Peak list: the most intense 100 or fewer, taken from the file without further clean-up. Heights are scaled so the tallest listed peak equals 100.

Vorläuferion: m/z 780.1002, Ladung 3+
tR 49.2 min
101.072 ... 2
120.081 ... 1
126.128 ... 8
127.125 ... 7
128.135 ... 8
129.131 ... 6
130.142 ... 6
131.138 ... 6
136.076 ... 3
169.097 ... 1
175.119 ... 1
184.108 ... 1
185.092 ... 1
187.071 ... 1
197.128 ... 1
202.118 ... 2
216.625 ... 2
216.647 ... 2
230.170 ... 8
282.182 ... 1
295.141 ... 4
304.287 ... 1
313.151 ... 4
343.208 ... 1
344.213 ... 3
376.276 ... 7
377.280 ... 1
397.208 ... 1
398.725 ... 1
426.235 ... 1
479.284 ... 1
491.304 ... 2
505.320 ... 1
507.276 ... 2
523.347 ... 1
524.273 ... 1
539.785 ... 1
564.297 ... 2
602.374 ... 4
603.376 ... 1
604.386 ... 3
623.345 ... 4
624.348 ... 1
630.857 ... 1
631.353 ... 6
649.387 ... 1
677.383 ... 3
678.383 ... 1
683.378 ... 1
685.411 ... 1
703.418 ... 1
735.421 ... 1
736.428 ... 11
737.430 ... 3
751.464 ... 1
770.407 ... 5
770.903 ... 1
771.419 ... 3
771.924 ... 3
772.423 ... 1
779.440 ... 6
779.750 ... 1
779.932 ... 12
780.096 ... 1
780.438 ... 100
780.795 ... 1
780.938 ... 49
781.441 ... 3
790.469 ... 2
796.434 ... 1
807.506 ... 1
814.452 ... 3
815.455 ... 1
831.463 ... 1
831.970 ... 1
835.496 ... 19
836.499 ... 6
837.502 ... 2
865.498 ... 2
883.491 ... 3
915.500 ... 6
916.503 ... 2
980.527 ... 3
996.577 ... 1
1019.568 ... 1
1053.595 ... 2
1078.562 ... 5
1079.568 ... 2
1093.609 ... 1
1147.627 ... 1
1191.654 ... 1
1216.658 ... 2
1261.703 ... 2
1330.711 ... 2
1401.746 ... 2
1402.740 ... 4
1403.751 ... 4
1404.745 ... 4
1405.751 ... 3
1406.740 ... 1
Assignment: (tmt)-YMVLVPSQLYTET(-h2o)PEK(tmt) (toss-up, 55%); or (tmt)-YMVLVPSQLYTE(-h2o)TPEK(tmt) (long shot, 35%)
Localization is not certain.
What each peak is under the best match:
y_1	376.276
y_2	505.320
y_3	602.374
y_4	685.411
y_4²⁺	343.208
y_5	814.452
y_6	915.500
y_7	1078.562
y_7²⁺	539.785
y_8	1191.654
b_2	524.273
b_3	623.345
b_4	736.428
b_5	835.496
b_7	1019.568
b_8	1147.627
y_5-H2O	796.434
y_5-H2O²⁺	398.725
a_5	807.506
precursor³⁺	780.096
int PS	185.092
int VP	197.128
int PSQ-H2O	295.141
int PSQ	313.151
int PSQL	426.235
Imm-Q	101.072
Imm-Y	136.076
intact tag	230.170
reporter ion	126.128
reporter ion	127.125
reporter ion	128.135
reporter ion	129.131
reporter ion	130.142
reporter ion	131.138
y_1 13C	377.280
y_3 13C	603.376
b_3 13C	624.348
b_4 13C	737.430
y_5 13C	815.455
b_5 13C	836.499
b_5 13C2	837.502
y_6 13C	916.503
y_7 13C	1079.568

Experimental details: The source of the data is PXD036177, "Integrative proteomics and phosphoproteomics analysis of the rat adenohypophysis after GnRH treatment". The biological material was derived from Rattus norvegicus. Sample conditions: material: adenohypophysis; multiplexed conditions: negative control and GnRH (gonadorelin) treated. Cleaved with trypsin. Data were collected with HCD fragmentation on Q Exactive HF.